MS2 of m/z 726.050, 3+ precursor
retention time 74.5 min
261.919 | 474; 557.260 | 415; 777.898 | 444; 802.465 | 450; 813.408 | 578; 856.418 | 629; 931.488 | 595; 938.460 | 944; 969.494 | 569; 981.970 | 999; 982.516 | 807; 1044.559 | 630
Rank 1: ERVEAGDVIYIEANSGAVKR [90%]
Mods: none; Chemical formula: C93H154N28O32; Theoretical neutral mass: 2175.1284 Da; Bond coverage: 5 of 19; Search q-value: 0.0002; From protein: RuvB-like 1 (Ruvbl1, P60122); Organism: Mus musculus; Residues the ladder does not order: E1-V8, A13-R20
Peaks accounted for: 802.465 = y8 | 856.418 = b8 | 931.488 = y9 | 969.494 = b9 | 1044.559 = y10

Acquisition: Source species: Mus musculus. The digestion used trypsin. Instrument = Orbitrap Exploris 480; fragmentation = HCD.